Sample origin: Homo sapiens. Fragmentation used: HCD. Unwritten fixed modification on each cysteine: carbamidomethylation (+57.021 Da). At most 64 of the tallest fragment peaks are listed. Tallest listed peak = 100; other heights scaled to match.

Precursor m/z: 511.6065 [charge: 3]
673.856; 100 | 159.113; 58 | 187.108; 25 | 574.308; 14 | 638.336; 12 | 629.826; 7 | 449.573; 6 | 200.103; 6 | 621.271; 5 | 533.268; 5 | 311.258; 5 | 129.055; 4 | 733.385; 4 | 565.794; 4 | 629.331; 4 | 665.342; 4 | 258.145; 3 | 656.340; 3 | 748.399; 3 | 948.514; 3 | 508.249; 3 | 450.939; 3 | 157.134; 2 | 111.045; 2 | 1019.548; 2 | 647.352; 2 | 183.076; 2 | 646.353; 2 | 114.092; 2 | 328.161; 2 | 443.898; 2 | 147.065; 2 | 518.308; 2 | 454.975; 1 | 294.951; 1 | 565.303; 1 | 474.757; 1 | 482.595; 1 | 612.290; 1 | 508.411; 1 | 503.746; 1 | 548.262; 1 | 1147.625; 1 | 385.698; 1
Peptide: SVAQQASLTEQ(deam)RLT
Probability correct: 0.90
Formula: C63H109N19O25 | Calculated monoisotopic mass: 1531.7842 Da | Mass error: +8.8 ppm | Protein: Rap1 GTPase-GDP dissociation stimulator 1 (RAP1GDS1, P52306) | Residues the ladder does not order: S7-L8, T9-T14
Labelled peaks: a2 at 159.113, b2 at 187.108, internal AQ at 200.103, b3 at 258.145, y12+++ at 449.573, y8++ at 474.757, y13+++ at 482.595, y10-H2O++ at 565.303, y10-NH3++ at 565.794, y10++ at 574.308, y5-H2O at 629.331, y11-NH3++ at 629.826, y11++ at 638.336, y12-NH3++ at 665.342, y12++ at 673.856, y6 at 748.399, y8 at 948.514, y9 at 1019.548